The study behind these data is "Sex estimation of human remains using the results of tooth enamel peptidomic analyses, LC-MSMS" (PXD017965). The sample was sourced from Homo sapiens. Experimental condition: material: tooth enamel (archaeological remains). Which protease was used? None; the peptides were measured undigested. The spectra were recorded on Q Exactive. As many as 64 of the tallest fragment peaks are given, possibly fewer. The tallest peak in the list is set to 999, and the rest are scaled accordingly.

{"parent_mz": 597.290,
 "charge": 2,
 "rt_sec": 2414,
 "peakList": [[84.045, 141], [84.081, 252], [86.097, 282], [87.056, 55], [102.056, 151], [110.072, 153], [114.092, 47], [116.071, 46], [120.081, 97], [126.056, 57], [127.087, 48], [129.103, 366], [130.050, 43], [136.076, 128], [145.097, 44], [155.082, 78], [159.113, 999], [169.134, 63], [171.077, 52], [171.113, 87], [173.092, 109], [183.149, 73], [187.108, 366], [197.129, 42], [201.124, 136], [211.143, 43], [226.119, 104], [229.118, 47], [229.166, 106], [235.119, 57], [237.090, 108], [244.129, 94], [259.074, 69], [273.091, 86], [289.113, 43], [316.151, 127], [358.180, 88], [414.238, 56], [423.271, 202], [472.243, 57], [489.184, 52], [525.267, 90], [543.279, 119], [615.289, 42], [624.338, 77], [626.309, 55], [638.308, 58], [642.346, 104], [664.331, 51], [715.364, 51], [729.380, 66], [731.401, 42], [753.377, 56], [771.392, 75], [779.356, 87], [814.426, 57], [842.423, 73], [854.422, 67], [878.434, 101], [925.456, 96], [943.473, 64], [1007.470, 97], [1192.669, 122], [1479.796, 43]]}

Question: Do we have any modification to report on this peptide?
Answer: Yes. What should be reported: oxidation on M10.

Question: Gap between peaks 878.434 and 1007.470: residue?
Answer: The gap is 129.036, which matches glutamate (E), residue mass 129.043.

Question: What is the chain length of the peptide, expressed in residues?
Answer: 11 residues long.

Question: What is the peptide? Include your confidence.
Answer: SVEVDKAVEM(ox)A - near certain

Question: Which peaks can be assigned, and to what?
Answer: 84.045 (immonium E-H2O), 84.081 (immonium K-NH3), 102.056 (immonium E), 159.113 (a2), 173.092 (y2-CH4SO), 187.108 (b2), 237.090 (y2), 316.151 (b3), 414.238 (int(VDKA)), 472.243 (y5-CH4SO), 664.331 (y6), 715.364 (y7-CH4SO), 729.380 (b7), 779.356 (y7), 814.426 (y8-CH4SO), 878.434 (y8), 943.473 (y9-CH4SO), 1007.470 (y9)

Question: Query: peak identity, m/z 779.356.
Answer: The peak at m/z 779.356 comes from y7, that is, the last 7 residues (DKAVEMA), charge 1+.

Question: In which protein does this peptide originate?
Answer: Matrix metalloproteinase-20 (MMP20, O60882), residues 135 to 145.

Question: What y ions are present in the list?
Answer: y2, y6, y7, y8 and y9.